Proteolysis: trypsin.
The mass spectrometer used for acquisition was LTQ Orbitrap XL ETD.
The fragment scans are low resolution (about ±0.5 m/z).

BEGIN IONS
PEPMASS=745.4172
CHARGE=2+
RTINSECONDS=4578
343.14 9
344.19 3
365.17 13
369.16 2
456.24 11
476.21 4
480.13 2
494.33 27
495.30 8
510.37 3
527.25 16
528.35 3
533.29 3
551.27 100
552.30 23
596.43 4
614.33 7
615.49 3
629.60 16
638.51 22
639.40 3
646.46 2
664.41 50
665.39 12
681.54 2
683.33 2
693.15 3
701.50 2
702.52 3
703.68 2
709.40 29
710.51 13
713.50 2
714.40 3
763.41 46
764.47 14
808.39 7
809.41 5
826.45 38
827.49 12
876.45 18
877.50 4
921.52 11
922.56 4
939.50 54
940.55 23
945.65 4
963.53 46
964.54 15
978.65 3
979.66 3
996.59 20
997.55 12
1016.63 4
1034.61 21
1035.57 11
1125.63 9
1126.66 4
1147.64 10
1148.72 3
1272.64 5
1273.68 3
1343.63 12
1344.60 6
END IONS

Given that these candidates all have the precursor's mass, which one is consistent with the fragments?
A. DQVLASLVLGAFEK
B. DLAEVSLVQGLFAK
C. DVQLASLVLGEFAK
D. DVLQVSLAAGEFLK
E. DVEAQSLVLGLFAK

Option C, DVQLASLVLGEFAK. b and y ions matched to peaks: 16 for A, 7 for B, 20 for C, 6 for D and 6 for E.

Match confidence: very high, 99%
What each peak is: y5+ at 551.27, b9+ at 939.50, y6+ at 664.41, y9+ at 963.53, y7+ at 763.41, b8+ at 826.45, b7-H2O+ at 709.40, y4+ at 494.33, b9+ isotope at 940.55, y5+ isotope at 552.30, y12++ at 638.51, y10+ at 1034.61, b10+ at 996.59, y8+ at 876.45, b5+ at 527.25, y9+ isotope at 964.54, y7+ isotope at 764.47, b7-H2O+ isotope at 710.51, y3+ at 365.17, b13+ at 1343.63, b10+ isotope at 997.55, y6+ isotope at 665.39, b8+ isotope at 827.49, y10+ isotope at 1035.57, b9-H2O+ at 921.52, b4+ at 456.24, y11+ at 1147.64, b3+ at 343.14, b11+ at 1125.63, y4+ isotope at 495.30, b6+ at 614.33, b8-H2O+ at 808.39, b13+ isotope at 1344.60, b12+ at 1272.64, y4-H2O+ at 476.21, y8+ isotope at 877.50, y10-H2O+ at 1016.63, b6-H2O+ at 596.43, b11+ isotope at 1126.66, y9-H2O+ at 945.65, y11+ isotope at 1148.72, b10-NH3+ at 979.66, b12+ isotope at 1273.68, b5+ isotope at 528.35, y5-H2O+ at 533.29, b6+ isotope at 615.49, b10-H2O+ at 978.65, b5-NH3+ at 510.37